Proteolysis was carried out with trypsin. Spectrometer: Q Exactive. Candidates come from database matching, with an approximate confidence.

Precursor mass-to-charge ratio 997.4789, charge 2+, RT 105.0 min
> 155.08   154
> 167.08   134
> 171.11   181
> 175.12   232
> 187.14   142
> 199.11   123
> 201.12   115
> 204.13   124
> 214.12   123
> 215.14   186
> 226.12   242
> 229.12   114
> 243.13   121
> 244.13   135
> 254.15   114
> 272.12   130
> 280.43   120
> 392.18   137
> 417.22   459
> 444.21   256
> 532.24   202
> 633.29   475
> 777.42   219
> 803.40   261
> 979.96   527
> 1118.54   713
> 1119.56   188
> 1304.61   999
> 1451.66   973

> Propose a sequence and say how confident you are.
ATAAEVFGESLDAVTDNQR
Probability: 99%

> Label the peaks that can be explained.
155.08  b2-H2O
171.11  int(AV)
175.12  y1
201.12  int(SL)
226.12  b3-H2O
229.12  int(EV)
244.13  b3
272.12  int(AAE)
417.22  y3
444.21  b5
532.24  y4
633.29  y5
803.40  y7
1118.54  y10
1304.61  y12
1451.66  y13

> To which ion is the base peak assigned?
At m/z 1304.61 the ion is y12, which denotes the last 12 residues (GESLDAVTDNQR), charge 1+.

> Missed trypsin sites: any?
Zero missed sites.

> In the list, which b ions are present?
b3 and b5.